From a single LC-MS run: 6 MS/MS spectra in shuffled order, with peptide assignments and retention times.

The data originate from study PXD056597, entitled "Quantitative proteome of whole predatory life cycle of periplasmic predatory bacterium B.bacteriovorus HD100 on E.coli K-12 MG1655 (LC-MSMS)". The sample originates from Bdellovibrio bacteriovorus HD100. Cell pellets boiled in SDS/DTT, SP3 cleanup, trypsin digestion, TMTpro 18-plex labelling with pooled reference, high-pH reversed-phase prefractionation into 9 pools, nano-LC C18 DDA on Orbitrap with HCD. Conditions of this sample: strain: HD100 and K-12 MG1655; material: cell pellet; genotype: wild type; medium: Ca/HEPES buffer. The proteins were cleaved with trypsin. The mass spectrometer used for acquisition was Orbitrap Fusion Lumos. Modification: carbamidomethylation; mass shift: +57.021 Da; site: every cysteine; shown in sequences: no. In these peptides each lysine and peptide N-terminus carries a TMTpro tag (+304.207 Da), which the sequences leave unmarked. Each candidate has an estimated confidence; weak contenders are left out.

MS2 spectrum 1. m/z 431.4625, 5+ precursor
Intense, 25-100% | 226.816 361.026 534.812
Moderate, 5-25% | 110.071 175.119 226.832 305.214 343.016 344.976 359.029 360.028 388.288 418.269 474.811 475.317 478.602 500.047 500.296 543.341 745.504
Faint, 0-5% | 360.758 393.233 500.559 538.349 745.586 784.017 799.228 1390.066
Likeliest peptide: KSEDHIDLKR (confidence 0.99)
What each peak is:
imm H	110.071
y1	175.119
cleaved tag	305.214
y3++	360.758
y4++	418.269
y5++	474.811
y5++ 13C	475.317
b7+++	478.602
b4++	534.812
y6++	543.341
Elution time: 42.9 minutes

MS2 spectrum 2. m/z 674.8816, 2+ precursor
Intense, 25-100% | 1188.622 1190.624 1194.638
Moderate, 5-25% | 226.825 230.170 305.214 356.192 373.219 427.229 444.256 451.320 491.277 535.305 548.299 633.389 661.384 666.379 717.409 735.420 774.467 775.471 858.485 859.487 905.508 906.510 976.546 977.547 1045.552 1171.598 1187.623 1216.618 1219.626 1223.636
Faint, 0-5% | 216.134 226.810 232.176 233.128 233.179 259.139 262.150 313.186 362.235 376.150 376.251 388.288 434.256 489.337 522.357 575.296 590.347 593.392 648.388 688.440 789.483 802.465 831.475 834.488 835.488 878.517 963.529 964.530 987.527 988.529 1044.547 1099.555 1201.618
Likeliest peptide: GEGLLMAPTR (confidence 0.99)
What each peak is:
y2-NH3	259.139
cleaved tag	305.214
y3-NH3	356.192
b1	362.235
y3	373.219
y4-NH3	427.229
y4	444.256
b2	491.277
b3	548.299
y5	575.296
a4	633.389
b4	661.384
b5	774.467
y8	858.485
b6	905.508
b7	976.546
y9	987.527
Further peaks fit a co-eluting peptide: ETISVEAPYDYTHKK, charge 4, m/z 674.13; its peaks: y1 451.320, b2 535.305, b3 648.388, b4 735.420, b5 834.488, b6 963.529
Elution time: 60.4 minutes

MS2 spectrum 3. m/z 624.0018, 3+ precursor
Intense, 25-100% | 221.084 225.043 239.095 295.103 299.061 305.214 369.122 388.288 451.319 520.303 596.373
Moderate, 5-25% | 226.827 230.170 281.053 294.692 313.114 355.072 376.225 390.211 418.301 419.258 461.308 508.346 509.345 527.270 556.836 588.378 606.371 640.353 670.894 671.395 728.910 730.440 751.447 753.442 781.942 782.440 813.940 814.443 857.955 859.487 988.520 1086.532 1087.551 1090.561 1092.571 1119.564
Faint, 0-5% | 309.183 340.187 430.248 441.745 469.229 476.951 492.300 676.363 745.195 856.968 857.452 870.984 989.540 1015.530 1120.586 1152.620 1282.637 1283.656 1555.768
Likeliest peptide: NTPLEEMYHK (confidence 0.90)
What each peak is:
y2++	294.692
cleaved tag	305.214
y3++	376.225
b1	419.258
y4++	441.745
y1	451.319
b2	520.303
y2	588.378
b4	730.440
y3	751.447
b5	859.487
b6	988.520
b7	1119.564
b8	1282.637
Elution time: 60.6 minutes

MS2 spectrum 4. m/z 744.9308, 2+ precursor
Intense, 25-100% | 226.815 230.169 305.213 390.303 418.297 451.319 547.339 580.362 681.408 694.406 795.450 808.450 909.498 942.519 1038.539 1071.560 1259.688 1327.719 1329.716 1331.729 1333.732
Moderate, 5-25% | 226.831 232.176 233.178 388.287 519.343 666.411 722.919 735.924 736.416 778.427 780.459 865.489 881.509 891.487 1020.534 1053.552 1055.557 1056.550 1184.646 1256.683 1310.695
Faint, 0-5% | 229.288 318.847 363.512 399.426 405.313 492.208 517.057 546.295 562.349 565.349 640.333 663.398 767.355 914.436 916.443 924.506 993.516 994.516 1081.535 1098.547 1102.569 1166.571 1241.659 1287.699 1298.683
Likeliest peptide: IEFNTEK (confidence 0.99)
What each peak is:
cleaved tag	305.213
a1	390.303
b1	418.297
y1	451.319
EFNT internal	492.208
a2	519.343
b2	547.339
y2-H2O	562.349
y2	580.362
y3-H2O	663.398
a3	666.411
y3	681.408
b3	694.406
precursor-H2O++	735.924
precursor-NH3++	736.416
y4-NH3	778.427
a4	780.459
y4	795.450
b4	808.450
a5	881.509
b5-H2O	891.487
b5	909.498
y5-H2O	924.506
y5	942.519
b6-H2O	1020.534
b6	1038.539
y6-H2O	1053.552
y6	1071.560
Elution time: 61.2 minutes

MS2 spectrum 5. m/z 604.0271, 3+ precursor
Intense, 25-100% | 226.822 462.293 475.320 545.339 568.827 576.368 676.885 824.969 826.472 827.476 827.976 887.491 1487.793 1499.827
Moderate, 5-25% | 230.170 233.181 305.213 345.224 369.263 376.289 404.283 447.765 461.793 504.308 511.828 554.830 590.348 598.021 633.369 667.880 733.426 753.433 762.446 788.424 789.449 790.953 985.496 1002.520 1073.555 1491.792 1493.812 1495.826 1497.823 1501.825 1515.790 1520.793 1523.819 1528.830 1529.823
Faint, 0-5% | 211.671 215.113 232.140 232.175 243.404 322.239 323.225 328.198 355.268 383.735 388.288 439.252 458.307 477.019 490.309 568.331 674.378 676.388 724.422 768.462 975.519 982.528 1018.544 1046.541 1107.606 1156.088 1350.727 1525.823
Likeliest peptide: KADVNESLIGR (confidence 0.99)
What each peak is:
y2-NH3	215.113
y2	232.140
cleaved tag	305.213
y3-NH3	328.198
y3	345.224
b1++	369.263
y4	458.307
b3++	462.293
b4++	511.828
y5	545.339
precursor-H2O+++	598.021
b6++	633.369
b7-H2O++	667.880
y6	674.378
b7++	676.885
b8-H2O++	724.422
b8++	733.426
y7	788.424
y8	887.491
y9-NH3	985.496
y9	1002.520
y10	1073.555
Elution time: 51.8 minutes

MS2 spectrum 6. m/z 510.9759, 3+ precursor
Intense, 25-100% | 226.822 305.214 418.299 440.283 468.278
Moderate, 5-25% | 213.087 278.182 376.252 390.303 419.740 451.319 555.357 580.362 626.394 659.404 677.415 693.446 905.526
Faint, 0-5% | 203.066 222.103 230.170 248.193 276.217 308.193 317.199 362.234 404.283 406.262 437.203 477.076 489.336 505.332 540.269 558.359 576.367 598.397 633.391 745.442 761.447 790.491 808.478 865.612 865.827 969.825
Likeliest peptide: IHAPDLEK (confidence 0.99)
What each peak is:
b2++	278.182
cleaved tag	305.214
a1	390.303
b1	418.299
b5++	419.740
y1	451.319
b2	555.357
y2	580.362
a3	598.397
b3	626.394
y3	693.446
y4	808.478
y5	905.526
Elution time: 55.9 minutes